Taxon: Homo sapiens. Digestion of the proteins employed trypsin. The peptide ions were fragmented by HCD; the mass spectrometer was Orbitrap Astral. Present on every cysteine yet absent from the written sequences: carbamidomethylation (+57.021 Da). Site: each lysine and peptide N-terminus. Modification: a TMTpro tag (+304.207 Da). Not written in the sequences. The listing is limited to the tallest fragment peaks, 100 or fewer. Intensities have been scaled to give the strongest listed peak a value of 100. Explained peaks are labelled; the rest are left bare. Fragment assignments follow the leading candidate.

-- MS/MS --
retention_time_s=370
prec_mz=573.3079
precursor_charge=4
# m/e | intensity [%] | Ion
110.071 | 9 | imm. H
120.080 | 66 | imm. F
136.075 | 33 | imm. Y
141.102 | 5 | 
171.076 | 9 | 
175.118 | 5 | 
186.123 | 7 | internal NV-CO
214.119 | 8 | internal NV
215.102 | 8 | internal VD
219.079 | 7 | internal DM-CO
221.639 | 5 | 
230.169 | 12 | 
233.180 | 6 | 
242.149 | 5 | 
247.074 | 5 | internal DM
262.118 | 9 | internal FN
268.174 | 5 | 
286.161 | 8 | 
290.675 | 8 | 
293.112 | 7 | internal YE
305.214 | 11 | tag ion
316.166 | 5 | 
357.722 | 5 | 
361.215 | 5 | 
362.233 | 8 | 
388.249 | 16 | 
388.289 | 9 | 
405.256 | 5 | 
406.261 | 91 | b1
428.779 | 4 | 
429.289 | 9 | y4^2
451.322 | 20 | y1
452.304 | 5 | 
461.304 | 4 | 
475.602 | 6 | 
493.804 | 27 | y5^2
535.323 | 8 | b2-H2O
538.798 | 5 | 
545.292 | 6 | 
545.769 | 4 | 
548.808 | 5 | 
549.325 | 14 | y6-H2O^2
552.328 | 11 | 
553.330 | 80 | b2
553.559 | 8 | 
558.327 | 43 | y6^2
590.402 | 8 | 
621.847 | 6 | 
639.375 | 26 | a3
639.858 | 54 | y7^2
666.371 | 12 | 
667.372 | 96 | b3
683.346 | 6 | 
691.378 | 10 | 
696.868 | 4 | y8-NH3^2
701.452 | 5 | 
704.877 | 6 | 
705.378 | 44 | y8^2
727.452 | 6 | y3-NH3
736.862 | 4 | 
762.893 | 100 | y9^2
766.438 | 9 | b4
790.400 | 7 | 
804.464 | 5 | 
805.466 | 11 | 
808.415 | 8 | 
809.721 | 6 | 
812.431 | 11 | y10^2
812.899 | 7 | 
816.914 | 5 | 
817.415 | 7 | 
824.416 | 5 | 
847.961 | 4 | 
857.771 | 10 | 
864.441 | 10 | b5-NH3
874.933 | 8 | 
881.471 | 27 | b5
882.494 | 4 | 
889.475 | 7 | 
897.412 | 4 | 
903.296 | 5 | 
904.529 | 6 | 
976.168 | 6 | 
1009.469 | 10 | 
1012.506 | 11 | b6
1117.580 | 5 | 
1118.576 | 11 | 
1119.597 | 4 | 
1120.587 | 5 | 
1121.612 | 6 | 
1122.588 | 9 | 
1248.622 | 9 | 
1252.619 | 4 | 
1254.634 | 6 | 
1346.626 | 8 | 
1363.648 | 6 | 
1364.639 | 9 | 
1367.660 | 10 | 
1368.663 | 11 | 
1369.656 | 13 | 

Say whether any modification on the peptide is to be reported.
Nope.

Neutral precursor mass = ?
Computed: 2289.202 Da. Method: (m/z − 1.00728) × 4.

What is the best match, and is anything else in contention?
TFNVDMYEEIHRK
Confidence: 99%